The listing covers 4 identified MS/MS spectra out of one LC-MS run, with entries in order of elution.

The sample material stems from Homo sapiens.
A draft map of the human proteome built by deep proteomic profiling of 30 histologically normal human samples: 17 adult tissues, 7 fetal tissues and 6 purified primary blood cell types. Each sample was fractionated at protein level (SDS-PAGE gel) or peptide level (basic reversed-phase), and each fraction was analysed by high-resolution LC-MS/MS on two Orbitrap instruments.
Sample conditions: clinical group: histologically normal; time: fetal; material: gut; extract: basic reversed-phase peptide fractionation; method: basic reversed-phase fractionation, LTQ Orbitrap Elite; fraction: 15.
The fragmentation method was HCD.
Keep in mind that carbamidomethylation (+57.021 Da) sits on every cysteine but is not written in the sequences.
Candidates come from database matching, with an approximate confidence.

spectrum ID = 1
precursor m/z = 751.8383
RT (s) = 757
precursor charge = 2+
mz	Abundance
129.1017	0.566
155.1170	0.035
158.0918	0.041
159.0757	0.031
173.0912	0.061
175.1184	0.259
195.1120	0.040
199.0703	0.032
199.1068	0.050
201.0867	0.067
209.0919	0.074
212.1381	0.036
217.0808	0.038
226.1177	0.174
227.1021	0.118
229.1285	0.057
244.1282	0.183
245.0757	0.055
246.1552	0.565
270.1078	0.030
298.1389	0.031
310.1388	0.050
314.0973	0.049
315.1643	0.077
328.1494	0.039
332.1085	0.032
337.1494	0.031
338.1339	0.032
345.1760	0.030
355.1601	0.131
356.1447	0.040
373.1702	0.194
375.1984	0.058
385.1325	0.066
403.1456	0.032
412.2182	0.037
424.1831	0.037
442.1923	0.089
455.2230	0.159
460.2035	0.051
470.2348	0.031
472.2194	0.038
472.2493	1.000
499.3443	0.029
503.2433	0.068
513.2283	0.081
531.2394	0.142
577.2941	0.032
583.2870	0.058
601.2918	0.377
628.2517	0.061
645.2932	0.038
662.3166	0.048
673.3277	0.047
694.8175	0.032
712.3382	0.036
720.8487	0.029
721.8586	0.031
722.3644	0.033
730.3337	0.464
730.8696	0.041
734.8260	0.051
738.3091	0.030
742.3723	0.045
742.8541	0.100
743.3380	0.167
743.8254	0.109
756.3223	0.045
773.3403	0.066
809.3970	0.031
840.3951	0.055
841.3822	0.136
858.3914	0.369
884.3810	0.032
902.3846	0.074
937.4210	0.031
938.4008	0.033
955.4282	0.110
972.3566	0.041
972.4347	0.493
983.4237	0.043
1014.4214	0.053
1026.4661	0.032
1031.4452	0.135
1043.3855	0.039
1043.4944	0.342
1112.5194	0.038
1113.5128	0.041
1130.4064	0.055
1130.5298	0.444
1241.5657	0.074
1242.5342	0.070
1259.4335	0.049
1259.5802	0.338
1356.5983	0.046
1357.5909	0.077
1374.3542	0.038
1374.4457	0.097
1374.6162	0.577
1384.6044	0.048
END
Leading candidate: KDESANQEEPEAR
Confidence: near certain, 99%
Precursor neutral mass: 1501.662 Da
Fragment matches: 158.0918 (y1-NH3); 159.0757 (internal-SA); 173.0912 (internal-EA-CO); 175.1184 (y1); 199.0703 (internal-ES-H2O); 201.0867 (internal-EA); 217.0808 (internal-ES); 226.1177 (b2-H2O); 227.1021 (b2-NH3); 229.1285 (y2-NH3); 244.1282 (b2); 245.0757 (internal-DE); 246.1552 (y2); 298.1389 (internal-PEA); 314.0973 (internal-DES-H2O); 332.1085 (internal-DES); 345.1760 (a3); 355.1601 (b3-H2O); 356.1447 (b3-NH3); 373.1702 (b3); 375.1984 (y3); 403.1456 (internal-DESA); 442.1923 (b4-H2O); 455.2230 (y4-NH3); 460.2035 (b4); 472.2493 (y4); 503.2433 (a5); 513.2283 (b5-H2O); 531.2394 (b5); 583.2870 (y5-H2O); 601.2918 (y5); 628.2517 (b6-NH3); 730.3337 (y6); 773.3403 (b7); 858.3914 (y7); 902.3846 (b8); 972.4347 (y8)

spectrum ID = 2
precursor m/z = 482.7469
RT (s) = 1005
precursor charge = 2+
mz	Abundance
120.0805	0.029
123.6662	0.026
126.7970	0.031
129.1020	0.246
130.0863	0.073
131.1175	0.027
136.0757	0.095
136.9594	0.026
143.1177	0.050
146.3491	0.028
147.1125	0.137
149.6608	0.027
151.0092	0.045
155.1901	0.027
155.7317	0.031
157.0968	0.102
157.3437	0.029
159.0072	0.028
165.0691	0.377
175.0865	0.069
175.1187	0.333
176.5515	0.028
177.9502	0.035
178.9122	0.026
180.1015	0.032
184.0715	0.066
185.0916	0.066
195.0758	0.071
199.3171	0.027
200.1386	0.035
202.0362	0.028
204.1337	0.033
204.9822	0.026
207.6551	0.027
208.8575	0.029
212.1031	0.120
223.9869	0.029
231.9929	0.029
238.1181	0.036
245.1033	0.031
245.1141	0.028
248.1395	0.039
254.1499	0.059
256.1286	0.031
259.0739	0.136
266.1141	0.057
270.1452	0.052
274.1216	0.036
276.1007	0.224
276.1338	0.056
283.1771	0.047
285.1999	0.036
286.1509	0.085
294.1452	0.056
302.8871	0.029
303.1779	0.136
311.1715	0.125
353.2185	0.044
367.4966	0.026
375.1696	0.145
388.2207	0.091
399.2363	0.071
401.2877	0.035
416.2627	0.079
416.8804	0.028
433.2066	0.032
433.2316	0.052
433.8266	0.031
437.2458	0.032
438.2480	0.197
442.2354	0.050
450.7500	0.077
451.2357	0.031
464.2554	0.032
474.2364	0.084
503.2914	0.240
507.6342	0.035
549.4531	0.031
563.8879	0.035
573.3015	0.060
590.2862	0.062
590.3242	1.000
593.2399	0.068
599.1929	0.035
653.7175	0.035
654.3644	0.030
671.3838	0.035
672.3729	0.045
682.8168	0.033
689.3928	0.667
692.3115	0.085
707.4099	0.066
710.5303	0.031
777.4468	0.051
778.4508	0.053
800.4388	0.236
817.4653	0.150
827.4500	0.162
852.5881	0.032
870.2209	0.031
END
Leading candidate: M(ox)QVSSLQR
Confidence: near certain, 99%
Precursor neutral mass: 963.479 Da
Fragment matches: 175.1187 (y1); 212.1031 (b2-CH4SO); 259.0739 (b2-NH3); 276.1007 (b2); 286.1509 (y2-NH3); 303.1779 (y2); 311.1715 (b3-CH4SO); 375.1696 (b3); 399.2363 (y3-NH3); 416.2627 (y3); 450.7500 (precursor-CH4SO²⁺); 474.2364 (precursor-NH3²⁺); 503.2914 (y4); 573.3015 (y5-NH3); 590.3242 (y5); 671.3838 (y6-H2O); 672.3729 (y6-NH3); 689.3928 (y6)

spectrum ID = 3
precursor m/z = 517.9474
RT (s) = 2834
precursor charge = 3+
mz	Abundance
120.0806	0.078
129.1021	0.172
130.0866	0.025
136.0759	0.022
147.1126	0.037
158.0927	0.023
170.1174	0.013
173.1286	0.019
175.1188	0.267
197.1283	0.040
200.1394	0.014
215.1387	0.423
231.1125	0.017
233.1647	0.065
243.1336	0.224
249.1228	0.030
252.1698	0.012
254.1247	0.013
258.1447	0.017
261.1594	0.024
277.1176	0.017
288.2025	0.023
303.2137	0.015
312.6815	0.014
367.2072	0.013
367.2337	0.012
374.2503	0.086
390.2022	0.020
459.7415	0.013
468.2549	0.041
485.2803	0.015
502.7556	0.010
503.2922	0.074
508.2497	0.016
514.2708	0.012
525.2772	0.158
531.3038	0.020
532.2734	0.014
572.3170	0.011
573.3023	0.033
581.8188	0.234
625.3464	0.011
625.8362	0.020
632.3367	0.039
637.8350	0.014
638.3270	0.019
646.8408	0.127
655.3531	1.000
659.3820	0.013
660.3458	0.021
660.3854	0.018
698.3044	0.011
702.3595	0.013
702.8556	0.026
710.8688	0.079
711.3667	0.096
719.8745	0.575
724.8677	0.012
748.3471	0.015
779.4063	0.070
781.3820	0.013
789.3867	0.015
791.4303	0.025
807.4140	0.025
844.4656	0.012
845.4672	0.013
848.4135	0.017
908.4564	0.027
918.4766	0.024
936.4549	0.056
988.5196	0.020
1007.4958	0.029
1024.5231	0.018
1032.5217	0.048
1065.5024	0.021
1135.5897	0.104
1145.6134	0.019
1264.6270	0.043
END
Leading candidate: LEFLNRFEEAKR
Confidence: near certain, 99%
Precursor neutral mass: 1550.820 Da
Fragment matches: 120.0806 (immonium F); 158.0927 (y1-NH3); 175.1188 (y1); 200.1394 (internal-AK); 215.1387 (a2); 233.1647 (internal-FL-CO); 243.1336 (b2); 249.1228 (internal-EF-CO); 261.1594 (internal-FL); 277.1176 (internal-EF); 303.2137 (y2); 374.2503 (y3); 390.2022 (b3); 459.7415 (y7-NH3²⁺); 468.2549 (y7²⁺); 485.2803 (b4-H2O); 525.2772 (b8²⁺); 531.3038 (internal-FLNR); 573.3023 (y9-NH3²⁺); 581.8188 (y9²⁺); 632.3367 (y5); 646.8408 (y10-NH3²⁺); 655.3531 (y10²⁺); 710.8688 (y11-H2O²⁺); 711.3667 (y11-NH3²⁺); 719.8745 (y11²⁺); 779.4063 (y6); 918.4766 (y7-NH3); 1032.5217 (b8-NH3); 1145.6134 (y9-NH3)

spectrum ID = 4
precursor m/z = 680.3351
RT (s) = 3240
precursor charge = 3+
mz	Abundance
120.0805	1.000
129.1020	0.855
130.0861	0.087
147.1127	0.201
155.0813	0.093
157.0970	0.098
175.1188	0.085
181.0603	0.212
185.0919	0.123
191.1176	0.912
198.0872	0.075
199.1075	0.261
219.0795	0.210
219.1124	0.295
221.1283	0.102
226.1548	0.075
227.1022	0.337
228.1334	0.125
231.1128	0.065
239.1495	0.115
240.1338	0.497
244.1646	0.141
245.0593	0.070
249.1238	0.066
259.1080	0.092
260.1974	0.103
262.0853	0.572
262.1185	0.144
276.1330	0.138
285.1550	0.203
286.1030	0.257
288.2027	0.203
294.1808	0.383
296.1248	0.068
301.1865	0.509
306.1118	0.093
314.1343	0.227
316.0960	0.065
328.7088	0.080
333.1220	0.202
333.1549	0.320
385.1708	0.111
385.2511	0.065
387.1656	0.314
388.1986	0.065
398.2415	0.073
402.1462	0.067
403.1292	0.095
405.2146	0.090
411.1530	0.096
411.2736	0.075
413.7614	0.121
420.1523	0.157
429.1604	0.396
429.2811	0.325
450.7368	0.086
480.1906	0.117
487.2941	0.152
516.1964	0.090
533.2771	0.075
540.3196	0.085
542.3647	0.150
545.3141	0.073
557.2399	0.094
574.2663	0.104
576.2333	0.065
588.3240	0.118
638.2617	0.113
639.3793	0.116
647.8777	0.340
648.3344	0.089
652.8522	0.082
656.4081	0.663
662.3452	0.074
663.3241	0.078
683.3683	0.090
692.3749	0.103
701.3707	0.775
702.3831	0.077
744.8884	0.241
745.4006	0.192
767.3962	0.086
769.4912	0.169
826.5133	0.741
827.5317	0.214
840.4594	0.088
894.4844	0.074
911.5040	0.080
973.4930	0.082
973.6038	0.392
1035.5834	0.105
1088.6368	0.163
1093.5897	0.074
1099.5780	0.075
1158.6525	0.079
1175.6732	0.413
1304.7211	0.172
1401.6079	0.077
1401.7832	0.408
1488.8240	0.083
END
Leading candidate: AFNM(ox)ASPESDFGINLKGPK
Confidence: near certain, 99%
Precursor neutral mass: 2037.983 Da
Fragment matches: 120.0805 (immonium F); 129.1020 (y1-H2O); 130.0861 (y1-NH3); 147.1127 (y1); 191.1176 (a2); 219.1124 (b2); 226.1548 (y2-H2O); 244.1646 (y2); 285.1550 (internal-GIN); 296.1248 (internal-SPE-H2O); 301.1865 (y3); 306.1118 (internal-M(ox)AS); 314.1343 (internal-SPE); 328.7088 (y6²⁺); 333.1220 (internal-NM(ox)A); 333.1549 (b3); 385.1708 (internal-ASPE); 385.2511 (y7²⁺); 398.2415 (internal-GINL); 411.2736 (y4-H2O); 413.7614 (y8²⁺); 420.1523 (internal-NM(ox)AS); 429.1604 (internal-PESD); 429.2811 (y4); 480.1906 (b4); 487.2941 (y9²⁺); 542.3647 (y5); 576.2333 (internal-PESDF); 588.3240 (y11²⁺); 638.2617 (b6); 639.3793 (y6-NH3); 656.4081 (y6); 701.3707 (y13²⁺); 744.8884 (y14²⁺); 769.4912 (y7); 826.5133 (y8)